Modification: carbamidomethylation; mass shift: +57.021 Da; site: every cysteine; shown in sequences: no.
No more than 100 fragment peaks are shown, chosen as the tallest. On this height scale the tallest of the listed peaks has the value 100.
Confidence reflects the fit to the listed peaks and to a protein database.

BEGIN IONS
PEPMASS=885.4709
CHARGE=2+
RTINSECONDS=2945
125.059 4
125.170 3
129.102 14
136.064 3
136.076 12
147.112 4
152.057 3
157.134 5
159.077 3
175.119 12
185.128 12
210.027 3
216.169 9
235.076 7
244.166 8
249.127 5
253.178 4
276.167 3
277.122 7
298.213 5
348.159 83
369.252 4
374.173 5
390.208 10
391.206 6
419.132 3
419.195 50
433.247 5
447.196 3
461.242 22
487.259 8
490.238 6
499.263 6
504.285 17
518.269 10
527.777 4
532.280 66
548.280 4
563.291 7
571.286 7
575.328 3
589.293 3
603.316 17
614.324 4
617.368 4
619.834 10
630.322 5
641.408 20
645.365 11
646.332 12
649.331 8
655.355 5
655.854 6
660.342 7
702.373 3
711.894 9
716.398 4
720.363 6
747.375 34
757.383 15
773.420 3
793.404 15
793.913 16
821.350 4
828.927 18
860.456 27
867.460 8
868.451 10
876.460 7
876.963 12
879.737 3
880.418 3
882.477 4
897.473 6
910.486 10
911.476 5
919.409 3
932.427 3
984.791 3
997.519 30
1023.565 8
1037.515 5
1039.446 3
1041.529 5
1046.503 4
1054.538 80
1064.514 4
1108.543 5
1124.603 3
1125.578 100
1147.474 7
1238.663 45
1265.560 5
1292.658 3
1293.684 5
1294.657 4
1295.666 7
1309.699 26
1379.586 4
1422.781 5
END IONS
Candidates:
- IAM(diox)LAIAGHLTQQNTR	0.90
Modified residues: dioxidation on M3
Precursor error: +1.0 ppm
Explained intensity: 72%
Bond coverage: 15 of 15
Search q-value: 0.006
Order not shown by the fragments: none
Fragment assignments: a2 = 157.13, y1 = 175.12, b2 = 185.13, internal AM(diox) = 235.08, internal M(diox)L-CO = 249.13, y2 = 276.17, internal M(diox)L = 277.12, internal LAI = 298.21, b3 = 348.16, internal LAIA = 369.25, y3 = 390.21, internal AM(diox)LA = 419.20, a4 = 433.25, b4 = 461.24, y8^2 = 499.26, a5 = 504.29, y4 = 518.27, y9^2 = 527.78, b5 = 532.28, y10^2 = 563.29, a6 = 617.37, y11^2 = 619.83, b6 = 645.37, y5 = 646.33, y12^2 = 655.36, y12^2+i = 655.85, y13^2 = 711.89, b7 = 716.40, y6 = 747.38, b8 = 773.42, y14^2 = 793.40, y15^2 = 828.93, y7 = 860.46, precursor-H2O^2 = 876.46, precursor-NH3^2 = 876.96, b9 = 910.49, y8 = 997.52, b10 = 1023.57, y9-NH3 = 1037.52, y9 = 1054.54, y10-NH3 = 1108.54, b11 = 1124.60, y10 = 1125.58, y11 = 1238.66, y12 = 1309.70, y13 = 1422.78

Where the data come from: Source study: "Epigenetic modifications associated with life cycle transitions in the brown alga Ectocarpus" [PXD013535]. Sample source (organism): Ectocarpus siliculosus. Sample details: strain: Ec32; material: histones from isolated nuclei; extract: acid-extracted histones, SDS-PAGE gel band, protease digest. Digestion enzyme: trypsin. Instrument used: Q Exactive HF-X. Fragmentation used: HCD.